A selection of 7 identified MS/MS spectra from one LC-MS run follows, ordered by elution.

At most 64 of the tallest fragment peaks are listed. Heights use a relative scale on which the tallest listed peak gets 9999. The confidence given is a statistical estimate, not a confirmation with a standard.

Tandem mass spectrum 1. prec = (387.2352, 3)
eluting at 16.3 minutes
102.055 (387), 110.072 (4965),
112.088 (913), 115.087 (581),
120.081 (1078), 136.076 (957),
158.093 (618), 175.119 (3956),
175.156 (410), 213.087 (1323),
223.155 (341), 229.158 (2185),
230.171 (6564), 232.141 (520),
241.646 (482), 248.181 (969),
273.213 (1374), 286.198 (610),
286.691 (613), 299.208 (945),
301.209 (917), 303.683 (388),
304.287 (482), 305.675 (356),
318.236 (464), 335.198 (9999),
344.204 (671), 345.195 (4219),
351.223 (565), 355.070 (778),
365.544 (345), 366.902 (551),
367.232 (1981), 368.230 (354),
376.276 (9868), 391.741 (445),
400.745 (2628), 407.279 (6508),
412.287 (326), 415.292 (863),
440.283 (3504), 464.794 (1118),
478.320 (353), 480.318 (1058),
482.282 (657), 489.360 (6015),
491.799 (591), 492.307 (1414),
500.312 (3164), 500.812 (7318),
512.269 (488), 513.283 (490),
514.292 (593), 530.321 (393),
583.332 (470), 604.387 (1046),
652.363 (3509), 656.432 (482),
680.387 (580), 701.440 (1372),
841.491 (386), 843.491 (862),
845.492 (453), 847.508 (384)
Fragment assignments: 175.119 (y1) | 232.141 (y2) | 482.282 (y4) | 241.646 (y4^2) | 583.332 (y5) | 680.387 (y6) | 367.232 (b1) | 480.318 (b2) | 158.093 (y1-17) | 110.072 (H immonium) | 112.088 (R-17 immonium) | 230.171 (tag ion)
Possible identities:
* (+229.16)-HLPTHIGR [strong, 90%]
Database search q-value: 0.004; Order not shown by the fragments: H5-I6

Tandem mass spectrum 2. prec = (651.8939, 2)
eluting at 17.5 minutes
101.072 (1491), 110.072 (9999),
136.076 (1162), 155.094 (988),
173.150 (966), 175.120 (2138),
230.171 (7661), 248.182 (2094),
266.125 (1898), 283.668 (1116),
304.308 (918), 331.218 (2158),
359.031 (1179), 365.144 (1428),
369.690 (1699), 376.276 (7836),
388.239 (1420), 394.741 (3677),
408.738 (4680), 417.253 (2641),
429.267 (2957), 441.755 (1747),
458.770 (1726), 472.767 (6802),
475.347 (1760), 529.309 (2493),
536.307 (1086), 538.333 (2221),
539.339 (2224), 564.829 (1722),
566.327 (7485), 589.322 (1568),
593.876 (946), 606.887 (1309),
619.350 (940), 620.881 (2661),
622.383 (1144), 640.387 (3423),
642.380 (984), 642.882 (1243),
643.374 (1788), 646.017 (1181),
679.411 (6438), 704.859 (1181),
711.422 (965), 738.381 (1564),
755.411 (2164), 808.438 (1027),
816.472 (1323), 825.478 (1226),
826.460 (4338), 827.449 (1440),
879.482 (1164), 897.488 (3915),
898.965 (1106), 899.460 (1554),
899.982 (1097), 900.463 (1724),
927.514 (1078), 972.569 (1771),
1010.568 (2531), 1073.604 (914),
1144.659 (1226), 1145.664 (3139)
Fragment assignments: 376.276 (y1) | 475.347 (y2) | 972.569 (y8) | 331.218 (b1) | 388.239 (b2) | 927.514 (b8) | 642.882 (prec-18^2) | 643.374 (prec-17^2) | 101.072 (Q immonium) | 230.171 (tag ion)
Possible identities:
* (+229.16)-TGPSGAQVK(+229.16) [strong, 90%]
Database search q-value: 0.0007; Order not shown by the fragments: P3-Q7
Further peaks fit a co-eluting peptide: (+229.16)-AQHLHQLAADTYK(+229.16) [z=3] - 429.267 (b2) | 539.339 (y2) | 566.327 (b3) | 640.387 (y3) | 679.411 (b4) | 755.411 (y4) | 816.472 (b5) | 897.488 (y6) | 1010.568 (y7)

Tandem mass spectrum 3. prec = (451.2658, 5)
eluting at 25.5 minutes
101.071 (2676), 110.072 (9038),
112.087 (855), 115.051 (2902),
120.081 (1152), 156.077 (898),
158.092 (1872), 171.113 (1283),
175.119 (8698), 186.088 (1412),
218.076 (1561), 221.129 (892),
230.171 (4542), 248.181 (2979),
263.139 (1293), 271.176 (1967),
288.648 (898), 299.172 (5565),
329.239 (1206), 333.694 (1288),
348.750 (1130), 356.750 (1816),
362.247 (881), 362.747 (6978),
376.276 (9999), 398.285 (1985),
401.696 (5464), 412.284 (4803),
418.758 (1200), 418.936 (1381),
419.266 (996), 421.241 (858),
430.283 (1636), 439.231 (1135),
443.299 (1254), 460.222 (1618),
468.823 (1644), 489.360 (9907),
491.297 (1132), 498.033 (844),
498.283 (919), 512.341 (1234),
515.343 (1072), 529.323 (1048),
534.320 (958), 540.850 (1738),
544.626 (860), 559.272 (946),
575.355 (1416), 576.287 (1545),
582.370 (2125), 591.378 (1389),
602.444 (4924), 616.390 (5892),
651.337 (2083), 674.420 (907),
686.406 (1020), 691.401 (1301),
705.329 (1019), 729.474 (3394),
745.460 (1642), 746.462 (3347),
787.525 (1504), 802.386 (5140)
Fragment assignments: 175.119 (y1) | 439.231 (y3) | 576.287 (y4) | 288.648 (y4^2) | 705.329 (y5) | 802.386 (y6) | 401.696 (y6^2) | 362.747 (b2^2) | 412.284 (b3^2) | 468.823 (b4^2) | 512.341 (b5^2) | 540.850 (b6^2) | 591.378 (b7^2) | 158.092 (y1-17) | 582.370 (b7-18^2) | 110.072 (H immonium) | 112.087 (R-17 immonium) | 230.171 (tag ion)
Possible identities:
* (+229.16)-K(+229.16)HVLSGTLGVPEHTYR [very strong, 99%]
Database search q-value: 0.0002; Order not shown by the fragments: K1-H2, L8-V10, T14-Y15

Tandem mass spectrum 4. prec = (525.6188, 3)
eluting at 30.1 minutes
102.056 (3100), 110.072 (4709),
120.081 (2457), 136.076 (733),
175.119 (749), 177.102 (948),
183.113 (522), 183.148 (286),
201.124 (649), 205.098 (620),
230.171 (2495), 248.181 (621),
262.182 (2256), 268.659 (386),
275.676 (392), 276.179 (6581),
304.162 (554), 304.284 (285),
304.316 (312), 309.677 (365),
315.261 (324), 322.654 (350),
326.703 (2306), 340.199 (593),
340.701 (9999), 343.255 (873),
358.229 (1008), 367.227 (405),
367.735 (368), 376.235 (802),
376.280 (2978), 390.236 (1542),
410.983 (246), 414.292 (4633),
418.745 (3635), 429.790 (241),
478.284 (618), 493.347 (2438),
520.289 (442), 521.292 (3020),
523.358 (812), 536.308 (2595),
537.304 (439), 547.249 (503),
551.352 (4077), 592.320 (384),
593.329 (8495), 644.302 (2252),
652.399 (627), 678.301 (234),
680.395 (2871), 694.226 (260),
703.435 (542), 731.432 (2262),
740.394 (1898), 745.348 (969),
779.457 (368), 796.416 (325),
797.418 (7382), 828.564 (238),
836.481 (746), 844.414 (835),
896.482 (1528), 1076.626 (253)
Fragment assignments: 175.119 (y1) | 304.162 (y2) | 547.249 (y4) | 644.302 (y5) | 322.654 (y5^2) | 745.348 (y6) | 844.414 (y7) | 358.229 (b1) | 521.292 (b2) | 731.432 (b4) | 703.435 (a4) | 102.056 (E immonium) | 136.076 (Y immonium) | 230.171 (tag ion)
Possible identities:
* (+229.16)-QYPLVTPNEER [strong, 90%]
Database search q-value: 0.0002; Order not shown by the fragments: P3-L4, N8-E9

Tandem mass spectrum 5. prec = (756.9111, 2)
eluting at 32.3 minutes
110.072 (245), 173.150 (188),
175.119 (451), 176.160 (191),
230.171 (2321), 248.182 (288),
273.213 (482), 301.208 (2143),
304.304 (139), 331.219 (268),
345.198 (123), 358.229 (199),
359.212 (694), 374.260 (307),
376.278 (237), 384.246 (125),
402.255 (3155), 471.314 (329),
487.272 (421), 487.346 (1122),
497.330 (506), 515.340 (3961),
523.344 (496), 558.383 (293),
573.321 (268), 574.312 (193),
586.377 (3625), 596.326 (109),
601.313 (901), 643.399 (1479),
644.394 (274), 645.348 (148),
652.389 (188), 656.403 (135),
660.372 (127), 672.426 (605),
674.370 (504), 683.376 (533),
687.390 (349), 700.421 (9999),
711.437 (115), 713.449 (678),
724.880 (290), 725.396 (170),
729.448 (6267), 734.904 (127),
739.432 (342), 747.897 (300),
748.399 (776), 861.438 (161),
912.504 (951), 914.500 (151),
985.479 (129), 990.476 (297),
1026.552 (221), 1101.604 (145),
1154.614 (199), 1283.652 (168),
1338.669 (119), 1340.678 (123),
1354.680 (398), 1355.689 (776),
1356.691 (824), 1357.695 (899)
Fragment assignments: 523.344 (y2) | 652.389 (y3) | 912.504 (y5) | 1026.552 (y6) | 1154.614 (y7) | 359.212 (b1) | 487.272 (b2) | 601.313 (b3) | 861.438 (b5) | 990.476 (b6) | 674.370 (b7^2) | 331.219 (a1) | 573.321 (a3) | 747.897 (prec-18^2) | 748.399 (prec-17^2) | 230.171 (tag ion)
Possible identities:
* (+229.16)-EQNPYEK(+229.16)F [strong, 90%]
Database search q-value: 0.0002; Order not shown by the fragments: P4-Y5

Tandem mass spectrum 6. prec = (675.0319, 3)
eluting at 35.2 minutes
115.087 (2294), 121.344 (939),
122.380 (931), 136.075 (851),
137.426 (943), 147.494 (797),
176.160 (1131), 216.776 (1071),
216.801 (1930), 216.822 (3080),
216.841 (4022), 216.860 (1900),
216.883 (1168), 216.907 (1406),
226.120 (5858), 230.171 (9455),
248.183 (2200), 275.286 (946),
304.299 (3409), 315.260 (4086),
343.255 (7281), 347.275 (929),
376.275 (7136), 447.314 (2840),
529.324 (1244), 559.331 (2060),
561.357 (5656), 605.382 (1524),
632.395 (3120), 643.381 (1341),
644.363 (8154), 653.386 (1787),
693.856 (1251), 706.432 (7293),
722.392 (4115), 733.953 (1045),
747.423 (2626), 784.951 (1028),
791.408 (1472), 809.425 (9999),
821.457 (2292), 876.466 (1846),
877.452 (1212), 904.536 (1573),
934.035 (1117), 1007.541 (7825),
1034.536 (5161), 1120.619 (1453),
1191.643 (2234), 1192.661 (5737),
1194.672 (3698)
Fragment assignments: 376.275 (y1) | 447.314 (y2) | 561.357 (y3) | 632.395 (y4) | 747.423 (y5) | 876.466 (y6) | 559.331 (b3) | 722.392 (b4) | 809.425 (b5) | 1034.536 (b7) | 791.408 (b5-18) | 136.075 (Y immonium) | 230.171 (tag ion)
Possible identities:
* (+229.16)-SIEYSPQLEDANAK(+229.16) [very strong, 98%]
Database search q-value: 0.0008; Order not shown by the fragments: S1-E3, P6-Q7
Further peaks fit a co-eluting peptide: (+229.16)-IWDTTQK(+229.16) [z=2] - 605.382 (y3) | 644.363 (b3) | 706.432 (y4) | 821.457 (y5) | 1007.541 (y6)

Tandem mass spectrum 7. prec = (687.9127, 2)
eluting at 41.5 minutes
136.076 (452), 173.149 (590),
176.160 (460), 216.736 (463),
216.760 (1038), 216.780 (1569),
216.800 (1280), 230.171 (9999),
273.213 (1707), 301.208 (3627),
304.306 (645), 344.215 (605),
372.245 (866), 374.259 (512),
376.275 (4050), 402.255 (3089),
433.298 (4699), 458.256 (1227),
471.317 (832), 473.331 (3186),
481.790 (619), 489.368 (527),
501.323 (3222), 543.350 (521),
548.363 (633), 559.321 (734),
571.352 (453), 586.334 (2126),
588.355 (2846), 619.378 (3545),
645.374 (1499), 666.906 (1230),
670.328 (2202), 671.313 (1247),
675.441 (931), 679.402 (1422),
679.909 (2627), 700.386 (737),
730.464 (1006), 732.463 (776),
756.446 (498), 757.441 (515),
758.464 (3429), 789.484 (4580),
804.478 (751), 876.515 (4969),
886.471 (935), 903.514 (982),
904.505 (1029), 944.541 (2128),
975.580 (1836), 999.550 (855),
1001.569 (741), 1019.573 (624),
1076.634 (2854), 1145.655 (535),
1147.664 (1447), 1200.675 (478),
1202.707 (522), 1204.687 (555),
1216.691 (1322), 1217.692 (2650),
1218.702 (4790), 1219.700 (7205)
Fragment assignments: 376.275 (y1) | 489.368 (y2) | 675.441 (y3) | 804.478 (y4) | 344.215 (b1) | 458.256 (b2) | 700.386 (b4) | 886.471 (b5) | 999.550 (b6) | 543.350 (a3) | 679.402 (prec-17^2) | 230.171 (tag ion)
Possible identities:
* (+229.16)-NNIEWLK(+229.16) [strong, 90%]
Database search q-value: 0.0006; Order not shown by the fragments: none

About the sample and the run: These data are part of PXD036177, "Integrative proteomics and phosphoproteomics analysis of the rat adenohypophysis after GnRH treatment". Organism of origin: Rattus norvegicus. Conditions of this sample: material: adenohypophysis; multiplexed conditions: negative control and GnRH (gonadorelin) treated. Protease: trypsin. The measurements used Q Exactive HF as the mass spectrometer and HCD for fragmentation.